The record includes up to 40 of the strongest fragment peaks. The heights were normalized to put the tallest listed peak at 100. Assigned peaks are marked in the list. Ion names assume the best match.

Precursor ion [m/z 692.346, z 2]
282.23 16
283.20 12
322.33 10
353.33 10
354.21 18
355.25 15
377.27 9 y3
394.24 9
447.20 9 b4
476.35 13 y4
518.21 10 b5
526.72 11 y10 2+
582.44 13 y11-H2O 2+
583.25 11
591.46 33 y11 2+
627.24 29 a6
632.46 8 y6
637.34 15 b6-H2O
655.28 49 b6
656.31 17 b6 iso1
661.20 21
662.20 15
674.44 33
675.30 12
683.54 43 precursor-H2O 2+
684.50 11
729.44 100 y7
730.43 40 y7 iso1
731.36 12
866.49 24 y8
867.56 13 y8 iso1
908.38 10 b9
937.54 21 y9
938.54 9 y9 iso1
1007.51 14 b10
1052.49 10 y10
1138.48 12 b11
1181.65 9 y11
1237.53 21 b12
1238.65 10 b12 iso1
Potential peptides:
1. TTEDAHPGVVMVK - fairly high, 90%
Modifications: none | Backbone bonds with an ion: 10 of 12 | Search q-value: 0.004 | Measured neutral mass: 1382.677 Da | Order taken from the database: G8-V9

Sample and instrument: Species listed for the study: Bathymodiolus thermophilus and Bathymodiolus azoricus. enzyme=trypsin. Fragment m/z values are accurate only to about 0.5.